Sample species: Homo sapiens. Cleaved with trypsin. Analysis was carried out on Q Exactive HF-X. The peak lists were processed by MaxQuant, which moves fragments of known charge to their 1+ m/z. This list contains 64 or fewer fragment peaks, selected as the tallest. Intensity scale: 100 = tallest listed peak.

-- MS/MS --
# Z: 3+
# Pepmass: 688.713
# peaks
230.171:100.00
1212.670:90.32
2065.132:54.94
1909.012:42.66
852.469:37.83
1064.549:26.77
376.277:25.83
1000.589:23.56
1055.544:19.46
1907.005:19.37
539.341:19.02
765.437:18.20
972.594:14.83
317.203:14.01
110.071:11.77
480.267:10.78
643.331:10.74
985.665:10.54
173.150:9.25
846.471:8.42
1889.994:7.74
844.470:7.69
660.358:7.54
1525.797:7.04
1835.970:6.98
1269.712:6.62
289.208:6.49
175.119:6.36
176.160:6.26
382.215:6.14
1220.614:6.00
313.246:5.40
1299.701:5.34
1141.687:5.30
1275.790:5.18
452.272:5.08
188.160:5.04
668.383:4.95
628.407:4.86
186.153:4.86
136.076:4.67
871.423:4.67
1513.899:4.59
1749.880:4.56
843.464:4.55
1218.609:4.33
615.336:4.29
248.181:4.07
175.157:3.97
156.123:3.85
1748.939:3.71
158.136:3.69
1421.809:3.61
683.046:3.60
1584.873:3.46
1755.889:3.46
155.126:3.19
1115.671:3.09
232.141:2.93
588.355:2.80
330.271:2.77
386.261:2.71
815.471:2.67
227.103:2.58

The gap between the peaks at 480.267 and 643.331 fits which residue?
Spacing 163.064 -> tyrosine (Y), residue mass 163.063.

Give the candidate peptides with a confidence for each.
(tmt)-SYYK(tmt)PDSPEYK(tmt) - high, 99%

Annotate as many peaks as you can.
imm. Y: 136.076
internal-PE: 227.103
tag ion: 230.171
a1: 289.208
b1: 317.203
y1: 376.277
a2: 452.272
b2: 480.267
y2: 539.341
a3: 615.336
b3: 643.331
y3: 668.383
parent-17^3+: 683.046
y4: 765.437
y5: 852.469
a4: 972.594
b4: 1000.589
y7: 1064.549
b6: 1212.670
b7: 1299.701
y8: 1421.809
b9: 1525.797
y9: 1584.873

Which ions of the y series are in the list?
y1, y2, y3, y4, y5, y7, y8 and y9.